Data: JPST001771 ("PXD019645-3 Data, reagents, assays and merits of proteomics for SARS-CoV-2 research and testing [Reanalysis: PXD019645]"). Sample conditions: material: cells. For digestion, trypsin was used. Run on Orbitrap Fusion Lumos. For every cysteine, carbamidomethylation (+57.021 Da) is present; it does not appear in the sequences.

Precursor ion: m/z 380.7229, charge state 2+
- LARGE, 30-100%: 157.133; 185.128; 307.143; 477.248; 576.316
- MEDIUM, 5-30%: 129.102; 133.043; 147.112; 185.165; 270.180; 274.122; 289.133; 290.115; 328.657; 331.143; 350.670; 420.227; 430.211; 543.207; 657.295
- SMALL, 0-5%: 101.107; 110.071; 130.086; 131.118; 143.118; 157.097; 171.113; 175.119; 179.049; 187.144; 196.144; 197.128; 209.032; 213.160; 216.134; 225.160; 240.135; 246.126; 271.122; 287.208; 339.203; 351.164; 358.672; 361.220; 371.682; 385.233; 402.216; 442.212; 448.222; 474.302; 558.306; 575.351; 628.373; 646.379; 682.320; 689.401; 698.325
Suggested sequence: ALVGLCK
Probability correct: 99%
PTMs: only the fixed ones
Molecular formula: C33H61N9O9S
Monoisotopic mass: 759.4313 Da
Bond coverage: 6 of 6
Neutral mass: 759.431 Da
Order not shown by the fragments: none
Peak assignments: 147.112 [y1 +K], 307.143 [y2 +C], 420.227 [y3 +L], 477.248 [y4 +G], 576.316 [y5 +V], 689.401 [y6 +L], 185.128 [b2 +AL], 129.102 [y1-H2O], 130.086 [y1-NH3], 289.133 [y2-H2O], 290.115 [y2-NH3], 402.216 [y3-H2O], 157.133 [a2], 143.118 [internal GL-CO], 157.097 [internal VG], 171.113 [internal GL], 185.165 [internal LV-CO], 213.160 [internal LV], 246.126 [internal LC-CO], 270.180 [internal LVG], 274.122 [internal LC], 331.143 [internal GLC], 430.211 [internal VGLC], 101.107 [Imm-K], 133.043 [Imm-C(cam)]